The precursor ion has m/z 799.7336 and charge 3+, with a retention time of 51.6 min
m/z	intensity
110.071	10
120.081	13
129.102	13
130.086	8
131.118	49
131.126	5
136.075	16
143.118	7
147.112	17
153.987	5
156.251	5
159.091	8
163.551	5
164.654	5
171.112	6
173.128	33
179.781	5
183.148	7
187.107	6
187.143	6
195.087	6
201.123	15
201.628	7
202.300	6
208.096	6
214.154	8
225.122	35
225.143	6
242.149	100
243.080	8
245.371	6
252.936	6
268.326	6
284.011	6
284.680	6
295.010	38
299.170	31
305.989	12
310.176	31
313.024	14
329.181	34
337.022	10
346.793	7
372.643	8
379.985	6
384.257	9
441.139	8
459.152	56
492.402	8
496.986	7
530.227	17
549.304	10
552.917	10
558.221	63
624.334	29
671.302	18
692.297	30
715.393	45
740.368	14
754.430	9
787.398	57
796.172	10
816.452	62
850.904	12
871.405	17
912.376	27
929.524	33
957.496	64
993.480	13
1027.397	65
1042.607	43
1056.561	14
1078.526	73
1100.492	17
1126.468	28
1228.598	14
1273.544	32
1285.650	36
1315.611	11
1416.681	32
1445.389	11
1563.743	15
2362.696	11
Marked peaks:
m/z 147.112: y1
m/z 310.176: y2
m/z 624.334: y5
m/z 787.398: y6
m/z 957.496: y8
m/z 1056.561: y9
m/z 1228.598: y11
m/z 1285.650: y12
m/z 1416.681: y13
m/z 1563.743: y14
m/z 850.904: y15++
m/z 993.480: y18++
m/z 1078.526: y20++
m/z 242.149: b2
m/z 299.170: b3
m/z 129.102: y1-H2O
m/z 130.086: y1-NH3
m/z 225.122: b2-NH3
m/z 740.368: b15-H2O++
m/z 214.154: a2
m/z 143.118: GI-CO internal
m/z 171.112: GI internal
m/z 195.087: GH internal
m/z 110.071: imm. H
m/z 120.081: imm. F
m/z 136.075: imm. Y
What it could be:
  LQGIEVGHFMGGDVGIYTNVYK | 99%
Modified residues: none; Chemical formula: C109H165N27O32S; Bonds covered: 14 of 21; Source protein: Probable inactive serine protease 37 (PRSS37, A4D1T9); Species: Homo sapiens; Precursor neutral mass: 2396.179 Da

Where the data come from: Sample: Homo sapiens. Protein cleavage by trypsin. These are HCD spectra.